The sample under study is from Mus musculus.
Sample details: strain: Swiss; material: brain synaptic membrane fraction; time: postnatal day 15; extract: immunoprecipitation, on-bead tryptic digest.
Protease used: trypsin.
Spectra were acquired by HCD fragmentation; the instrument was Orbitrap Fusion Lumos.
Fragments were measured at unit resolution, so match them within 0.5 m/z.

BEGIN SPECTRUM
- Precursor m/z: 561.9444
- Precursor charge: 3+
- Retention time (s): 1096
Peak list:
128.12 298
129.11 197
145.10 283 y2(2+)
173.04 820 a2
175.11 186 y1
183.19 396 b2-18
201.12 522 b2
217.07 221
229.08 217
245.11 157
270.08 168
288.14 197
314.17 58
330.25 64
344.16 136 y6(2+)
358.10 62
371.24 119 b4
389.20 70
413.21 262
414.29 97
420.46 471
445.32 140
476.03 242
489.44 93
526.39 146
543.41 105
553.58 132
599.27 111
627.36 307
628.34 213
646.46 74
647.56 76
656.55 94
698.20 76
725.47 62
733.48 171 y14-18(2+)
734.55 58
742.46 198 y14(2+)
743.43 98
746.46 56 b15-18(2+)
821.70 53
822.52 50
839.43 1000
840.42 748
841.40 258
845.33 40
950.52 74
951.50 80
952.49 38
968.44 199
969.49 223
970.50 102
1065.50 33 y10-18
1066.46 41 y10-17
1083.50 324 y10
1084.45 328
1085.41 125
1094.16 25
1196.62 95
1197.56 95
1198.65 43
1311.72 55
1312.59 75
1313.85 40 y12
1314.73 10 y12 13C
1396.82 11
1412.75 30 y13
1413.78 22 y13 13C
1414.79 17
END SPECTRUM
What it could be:
1) EAAVETLAPDEPATNR (60%)
2) something unlisted (40%)
Neutral mass: 1682.811 Da